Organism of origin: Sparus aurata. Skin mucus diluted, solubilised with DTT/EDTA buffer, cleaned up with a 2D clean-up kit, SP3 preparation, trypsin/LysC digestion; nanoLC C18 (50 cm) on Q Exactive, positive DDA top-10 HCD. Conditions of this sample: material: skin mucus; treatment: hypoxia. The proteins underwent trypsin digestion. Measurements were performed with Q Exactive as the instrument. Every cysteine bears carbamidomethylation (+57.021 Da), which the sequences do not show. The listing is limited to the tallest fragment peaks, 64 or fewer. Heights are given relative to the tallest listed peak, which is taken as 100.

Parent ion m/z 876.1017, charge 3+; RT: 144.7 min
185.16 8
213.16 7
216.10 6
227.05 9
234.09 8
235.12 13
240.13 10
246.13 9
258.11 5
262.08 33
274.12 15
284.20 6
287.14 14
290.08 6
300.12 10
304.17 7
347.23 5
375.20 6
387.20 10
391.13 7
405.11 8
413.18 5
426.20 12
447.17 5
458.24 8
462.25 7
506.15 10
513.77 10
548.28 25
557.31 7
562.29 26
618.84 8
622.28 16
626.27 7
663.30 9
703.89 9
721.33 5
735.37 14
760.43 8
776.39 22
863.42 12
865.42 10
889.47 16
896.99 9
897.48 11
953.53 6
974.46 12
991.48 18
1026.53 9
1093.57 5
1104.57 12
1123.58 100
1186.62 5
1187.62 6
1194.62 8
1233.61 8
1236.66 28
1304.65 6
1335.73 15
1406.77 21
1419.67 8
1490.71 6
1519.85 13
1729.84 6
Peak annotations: 185.16 (internal VL-CO); 213.16 (internal VL); 216.10 (internal SQ); 234.09 (a2); 235.12 (internal PH); 246.13 (internal LC-CO); 262.08 (b2); 274.12 (internal LC); 284.20 (internal IAV); 290.08 (internal CE); 387.20 (internal LCI); 391.13 (b3); 405.11 (internal CED); 458.24 (internal CIIA); 506.15 (b4); 513.77 (y10(2+)); 548.28 (y6); 562.29 (y11(2+)); 618.84 (y12(2+)); 663.30 (y7); 703.89 (y14(2+)); 760.43 (y15(2+)); 776.39 (y8); 889.47 (y9); 896.99 (y17(2+)); 897.48 (y17(2+) 13C); 953.53 (y18(2+)); 1026.53 (y10); 1123.58 (y11); 1236.66 (y12); 1335.73 (y13); 1406.77 (y14); 1519.85 (y15)
Match: TCEDSQLCIIAVLPHILDTGASGR
P(correct): 99%
Not ruled out: nothing close
Mods: only the fixed ones | Formula: C110H184N32O38S2 | Mass error: -2.2 ppm | Intensity explained: 65% | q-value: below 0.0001 | From protein: Protein disulfide-isomerase A6 (PDIA6, A0A671WDS1) | Location: 295-318 | Protein's organism: Sparus aurata